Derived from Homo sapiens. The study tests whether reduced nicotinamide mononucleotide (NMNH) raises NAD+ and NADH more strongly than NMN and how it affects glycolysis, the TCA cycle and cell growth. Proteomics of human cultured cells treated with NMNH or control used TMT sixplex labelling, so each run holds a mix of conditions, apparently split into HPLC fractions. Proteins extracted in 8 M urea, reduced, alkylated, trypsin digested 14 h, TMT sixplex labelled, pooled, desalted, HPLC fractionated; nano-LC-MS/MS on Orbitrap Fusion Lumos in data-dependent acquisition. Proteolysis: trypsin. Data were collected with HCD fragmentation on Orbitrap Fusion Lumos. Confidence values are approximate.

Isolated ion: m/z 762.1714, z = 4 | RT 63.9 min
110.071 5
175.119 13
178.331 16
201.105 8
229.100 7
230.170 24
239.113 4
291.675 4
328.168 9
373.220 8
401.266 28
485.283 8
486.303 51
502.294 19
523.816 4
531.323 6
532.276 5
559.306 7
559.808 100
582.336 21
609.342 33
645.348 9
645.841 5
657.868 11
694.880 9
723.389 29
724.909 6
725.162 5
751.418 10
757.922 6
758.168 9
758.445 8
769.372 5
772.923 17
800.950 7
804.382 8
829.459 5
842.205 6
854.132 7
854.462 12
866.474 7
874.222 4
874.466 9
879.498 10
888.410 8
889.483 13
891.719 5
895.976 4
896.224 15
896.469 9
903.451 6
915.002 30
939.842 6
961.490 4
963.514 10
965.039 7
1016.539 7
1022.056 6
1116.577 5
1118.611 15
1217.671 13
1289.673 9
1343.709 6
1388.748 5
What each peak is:
559.808 b6++
486.303 y4
609.342 b7++
915.002 y14++
723.389 b9++
401.266 b3++
230.170 whole tag
502.294 b5++
772.923 b10++
1118.611 b6
1217.671 b7
175.119 y1
854.462 b17+++ isotope
657.868 b8++
751.418 y11++
1289.673 y9
758.168 precursor-NH3++++ isotope
694.880 y10++
328.168 VPM internal
645.348 y9++
373.220 y3
201.105 PM-CO internal
800.950 y12++
229.100 PM internal
866.474 y13++
854.132 b17+++
1022.056 y16++
757.922 precursor-NH3++++
829.459 b11++
1388.748 y10
Shortlist: {"(+229.16)-VK(+229.16)DSDDVPMVLVGNK(+229.16)C(+57.02)DLPTR": "probable", "(+229.16)-VK(+229.16)DSDDVPMVLVGK(+229.16)NC(+57.02)DLPTR": "outside chance"}
Two adjacent residues could be the other way round.
Chemical formula: C123[13C]12H228N31[15N]3O40S2
Calculated monoisotopic mass: 3044.6607 Da
Intensity explained: 67%
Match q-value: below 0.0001
Protein: GTPase NRas (NRAS, P01111)
Position in protein: 103-123
Species: Homo sapiens
Order taken from the database: V1-D3, S4-D5, G13-D17, P19-T20